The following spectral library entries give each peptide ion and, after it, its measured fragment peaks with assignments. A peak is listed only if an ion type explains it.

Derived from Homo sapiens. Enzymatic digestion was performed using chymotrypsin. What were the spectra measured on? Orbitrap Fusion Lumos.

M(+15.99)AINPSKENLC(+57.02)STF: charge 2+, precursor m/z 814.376
```
120.080 = 8 "imm F"
133.044 = 15 "imm C(cam)"
155.081 = 8 "b(2)-CH4SO"
161.091 = 7 "internal ST-CO"
166.087 = 17 "y(1)"
189.088 = 16 "internal ST"
191.085 = 51 "a(2)"
200.140 = 4 "internal IN-CO"
212.103 = 6 "internal NP"
219.080 = 82 "b(2)"
228.135 = 10 "internal IN"
248.069 = 9 "internal C(+57.02)S"
249.123 = 11 "y(2)-H2O"
267.135 = 29 "y(2)"
268.165 = 22 "b(3)-CH4SO"
304.168 = 14 "a(3)"
313.186 = 10 "internal PSK"
314.153 = 7 "b(3)-H2O"
331.108 = 7 "internal C(+57.02)ST-H2O"
332.164 = 100 "b(3)"
336.157 = 4 "y(3)-H2O"
349.117 = 7 "internal C(+57.02)ST"
354.167 = 6 "y(3)"
382.209 = 7 "b(4)-CH4SO"
418.210 = 4 "a(4)"
446.207 = 34 "b(4)"
501.240 = 8 "b(9) 2+"
514.191 = 4 "y(4)"
556.274 = 10 "internal PSKEN"
557.780 = 5 "b(10) 2+"
669.358 = 26 "internal PSKENL"
887.425 = 6 "b(8)"
981.429 = 4 "y(8)-NH3"
984.452 = 5 "b(9)-NH3"
998.464 = 5 "y(8)"
1001.474 = 11 "b(9)"
1050.553 = 5 "b(10)-CH4SO"
1085.490 = 7 "y(9)"
1114.560 = 16 "b(10)"
1165.534 = 6 "y(10)-NH3"
1182.548 = 50 "y(10)"
1279.566 = 8 "y(11)-NH3"
1296.596 = 25 "y(11)"
1409.663 = 5 "y(12)"
```
Estimated confidence: 0.99

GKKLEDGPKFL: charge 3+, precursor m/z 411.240
```
102.055 = 11 "imm E"
120.081 = 100 "imm F"
132.102 = 31 "y(1)"
186.124 = 23 "b(2)"
279.170 = 15 "y(2)"
283.176 = 14 "internal GPK"
358.164 = 6 "internal LED"
404.220 = 6 "b(8)-H2O 2+"
409.289 = 5 "b(4)-H2O"
413.226 = 6 "b(8) 2+"
427.302 = 10 "b(4)"
430.248 = 12 "internal GPKF"
468.264 = 9 "b(9)-H2O 2+"
477.273 = 22 "b(9) 2+"
486.258 = 8 "internal KLED"
504.320 = 8 "y(4)"
523.792 = 8 "y(9) 2+"
541.801 = 9 "b(10)-H2O 2+"
550.810 = 13 "b(10) 2+"
556.347 = 7 "b(5)"
561.339 = 9 "y(5)"
671.370 = 8 "b(6)"
728.397 = 16 "b(7)"
787.394 = 6 "y(7)-H2O"
805.409 = 7 "y(7)"
```
Estimated confidence: 0.99